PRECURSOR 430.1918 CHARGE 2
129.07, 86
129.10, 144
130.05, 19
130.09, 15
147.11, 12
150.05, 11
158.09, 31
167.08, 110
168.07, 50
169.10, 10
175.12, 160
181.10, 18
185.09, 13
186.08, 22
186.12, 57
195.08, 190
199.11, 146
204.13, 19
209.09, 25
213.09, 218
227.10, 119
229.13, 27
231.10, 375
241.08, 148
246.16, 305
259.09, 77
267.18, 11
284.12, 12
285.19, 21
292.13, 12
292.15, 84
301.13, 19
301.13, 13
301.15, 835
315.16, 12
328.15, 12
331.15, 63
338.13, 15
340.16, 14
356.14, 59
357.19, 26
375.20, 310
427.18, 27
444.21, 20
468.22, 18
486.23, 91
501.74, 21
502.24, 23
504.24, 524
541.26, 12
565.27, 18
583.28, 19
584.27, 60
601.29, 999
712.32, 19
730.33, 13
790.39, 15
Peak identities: 601.29 y5; 301.15 y5++; 504.24 y4; 231.10 a2; 375.20 y3; 246.16 y2; 175.12 y1; 241.08 b2-H2O; 199.11 internal EP-CO; 227.10 internal EP; 486.23 y4-H2O; 292.15 y5-H2O++; 259.09 b2; 584.27 y5-NH3; 356.14 b3; 158.09 y1-NH3; 229.13 y2-NH3; 427.18 internal PEEA; 357.19 y3-H2O; 209.09 internal EP-H2O; 583.28 y5-H2O; 712.32 y6-H2O; 338.13 b3-H2O; 730.33 y6; 328.15 a3
Call: EEPEEAR
Confidence: 99%
Modified residues: none
Monoisotopic mass: 858.3719 Da
Error: -3.3 ppm
Share of listed intensity explained: 78%
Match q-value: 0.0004
Protein match: Uncharacterized protein (AXG93_4486s1110, A0A176W938)
Taxon: Marchantia polymorpha
Residues the ladder does not order: none

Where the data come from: The sample was sourced from Marchantia polymorpha. Proteins were digested with trypsin. Instrument used: Orbitrap Exploris 480. Fragmentation used: HCD.